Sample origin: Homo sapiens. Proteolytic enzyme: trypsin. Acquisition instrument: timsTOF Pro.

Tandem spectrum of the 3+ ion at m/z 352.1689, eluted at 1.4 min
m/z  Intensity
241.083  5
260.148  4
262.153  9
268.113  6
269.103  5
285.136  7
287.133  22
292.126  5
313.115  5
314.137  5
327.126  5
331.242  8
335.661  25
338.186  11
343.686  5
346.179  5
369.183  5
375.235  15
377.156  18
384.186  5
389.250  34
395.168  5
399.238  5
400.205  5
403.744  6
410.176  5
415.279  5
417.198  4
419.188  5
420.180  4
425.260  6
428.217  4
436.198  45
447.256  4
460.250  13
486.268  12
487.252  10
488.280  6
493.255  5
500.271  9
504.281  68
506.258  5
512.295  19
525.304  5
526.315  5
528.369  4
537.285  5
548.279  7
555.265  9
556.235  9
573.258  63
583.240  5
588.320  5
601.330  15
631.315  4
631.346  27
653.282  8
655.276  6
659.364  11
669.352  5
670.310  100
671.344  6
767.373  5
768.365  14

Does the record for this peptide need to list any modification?
Yes; propionamide on C1 and propionamide on C6.

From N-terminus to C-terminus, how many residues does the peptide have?
Number of residues: 8.

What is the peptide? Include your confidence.
C(+71.04)LPPHC(+71.04)SR - 0.99

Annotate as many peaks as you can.
260.148 a2
262.153 y2
287.133 y4^2
335.661 y5^2
384.186 y6^2
436.198 y3
556.235 y4-17
573.258 y4
653.282 y5-17
670.310 y5
767.373 y6

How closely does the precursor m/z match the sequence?
The m/z calculates to 352.1689, so the error is +0.1 ppm.

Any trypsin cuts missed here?
There are none.

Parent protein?
Creatine kinase B-type (CKB, P12277), residues 141 to 148.